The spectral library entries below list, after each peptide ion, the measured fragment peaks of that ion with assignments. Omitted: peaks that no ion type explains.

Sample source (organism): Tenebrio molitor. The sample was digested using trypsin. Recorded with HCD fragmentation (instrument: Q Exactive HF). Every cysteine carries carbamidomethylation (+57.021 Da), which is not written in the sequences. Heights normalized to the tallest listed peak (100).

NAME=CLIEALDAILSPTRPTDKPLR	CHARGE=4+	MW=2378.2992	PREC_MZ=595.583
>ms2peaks
[133.043, 5%] [a(1)];
[157.108, 2%] [y(1)-18];
[157.134, 7%] [int(AL-28)];
[173.128, 4%] [int(LS-28)];
[175.119, 13%] [y(1)];
[183.112, 4%] [int(LS-18)];
[185.128, 4%] [int(AL)];
[187.070, 2%] [int(DA)];
[199.180, 6%] [int(LI-28)];
[201.086, 2%] [int(EA)];
[201.124, 5%] [int(LS)];
[215.139, 6%] [int(IE-28)];
[227.175, 3%] [int(LI)];
[243.134, 8%] [int(IE)];
[246.127, 34%] [a(2)];
[274.122, 20%] [b(2)];
[300.155, 7%] [int(ALD)];
[314.171, 8%] [int(IEA)];
[355.207, 2%] [int(PTR)];
[359.211, 2%] [a(3)];
[371.192, 2%] [int(ALDA)];
[385.255, 6%] [y(3)];
[387.205, 10%] [b(3)];
[394.231, 10%] [y(10)(3+)];
[423.240, 2%] [y(11)(3+)];
[427.255, 2%] [int(LIEA)];
[429.197, 3%] [int(EALD)];
[513.351, 60%] [y(4)];
[516.248, 7%] [b(4)];
[559.289, 2%] [a(5)];
[569.277, 3%] [b(5)-18];
[582.332, 5%] [y(10)-17(2+)];
[587.285, 15%] [b(5)];
[590.844, 48%] [y(10)(2+)];
[625.358, 3%] [y(11)-18(2+)];
[625.850, 6%] [y(11)-17(2+)];
[634.359, 80%] [y(11)(2+)];
[668.333, 8%] [int(PTRPTD)];
[681.896, 6%] [y(12)-18(2+)];
[682.394, 7%] [y(12)-17(2+)];
[690.902, 100%] [y(12)(2+)];
[700.373, 5%] [b(6)];
[738.931, 1%] [y(13)-17(2+)];
[739.436, 1%] [y(13)-17(2+) isotope];
[747.444, 20%] [y(13)(2+)];
[782.961, 13%] [y(14)(2+)];
[797.392, 4%] [b(7)-18];
[815.396, 14%] [b(7)];
[826.479, 8%] [y(7)];
[840.477, 18%] [y(15)(2+)];
[858.439, 1%] [a(8)];
[886.435, 16%] [b(8)];
[897.021, 5%] [y(16)(2+)];
[932.539, 8%] [y(17)(2+)];
[997.049, 3%] [y(18)(2+)];
[999.522, 3%] [b(9)]
END
Confidence: almost certain